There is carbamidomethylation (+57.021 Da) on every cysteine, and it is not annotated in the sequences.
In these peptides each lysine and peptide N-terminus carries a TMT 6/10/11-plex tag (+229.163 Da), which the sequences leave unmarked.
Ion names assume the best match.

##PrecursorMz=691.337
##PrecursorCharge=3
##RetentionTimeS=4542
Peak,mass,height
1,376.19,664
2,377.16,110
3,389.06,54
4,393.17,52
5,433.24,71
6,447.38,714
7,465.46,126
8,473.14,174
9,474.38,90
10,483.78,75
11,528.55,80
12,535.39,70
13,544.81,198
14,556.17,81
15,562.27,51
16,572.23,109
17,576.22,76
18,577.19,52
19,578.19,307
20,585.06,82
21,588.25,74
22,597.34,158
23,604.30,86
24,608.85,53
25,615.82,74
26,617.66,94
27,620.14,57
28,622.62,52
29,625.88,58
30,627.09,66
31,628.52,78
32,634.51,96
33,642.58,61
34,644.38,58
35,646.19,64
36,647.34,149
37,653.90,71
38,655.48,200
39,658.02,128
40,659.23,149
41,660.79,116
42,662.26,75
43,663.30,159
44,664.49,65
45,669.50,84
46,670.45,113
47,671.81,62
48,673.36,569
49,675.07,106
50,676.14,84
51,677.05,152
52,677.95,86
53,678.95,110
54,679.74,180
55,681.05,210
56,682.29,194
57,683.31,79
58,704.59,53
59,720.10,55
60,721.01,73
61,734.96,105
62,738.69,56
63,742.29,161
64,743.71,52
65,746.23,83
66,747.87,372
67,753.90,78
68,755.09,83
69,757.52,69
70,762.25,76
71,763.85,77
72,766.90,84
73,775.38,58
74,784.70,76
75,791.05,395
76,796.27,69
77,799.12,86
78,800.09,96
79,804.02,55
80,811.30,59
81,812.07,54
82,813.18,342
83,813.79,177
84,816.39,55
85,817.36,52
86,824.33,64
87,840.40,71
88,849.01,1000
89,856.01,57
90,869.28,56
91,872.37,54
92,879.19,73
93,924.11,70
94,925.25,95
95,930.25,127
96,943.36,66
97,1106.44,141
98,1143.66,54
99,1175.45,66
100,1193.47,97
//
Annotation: {"849.01": "b12++", "447.38": "y2", "376.19": "y1", "747.87": "b10++", "813.18": "b11++", "578.19": "y3", "544.81": "b7-H2O++", "742.29": "b3", "597.34": "b8++", "1106.44": "b7", "377.16": "y1 M+1", "1193.47": "b8", "556.17": "b2 or y7-H2O++", "483.78": "y6++", "943.36": "b6", "1175.45": "b8-H2O", "608.85": "y8++", "393.17": "b1"}
Rank 1: YYWGGSYSWDMAK [0.99]
Mods: only the fixed ones
Formula: C93[13C]8H136N18[15N]2O25S
Monoisotopic mass: 2070.9915 Da
Share of listed intensity explained: 37%
Backbone bonds with an ion: 9 of 12
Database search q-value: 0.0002
Stretches of unproven order: Y2-W3, W9-D10

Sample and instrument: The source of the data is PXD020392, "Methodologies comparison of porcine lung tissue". Species: Sus scrofa domesticus. The study compares lung proteomes of control pigs and pigs that breathed hydrogen sulfide, using this as a test case for MS2, SPS-MS3 and real-time-search MS3 acquisition of TMT-labelled peptides. All conditions are pooled in one TMT 11-plex, so each run holds a mix of control and H2S samples and differs only in acquisition method. Recorded for this sample: material: lung tissue; tmt mix: control and hydrogen sulfide inhalation lung samples; fraction: fraction 4. The peptides come from proteins digested with trypsin. Recorded with CID fragmentation (instrument: Orbitrap Fusion Lumos). Expect fragment mass errors of up to 0.5 m/z.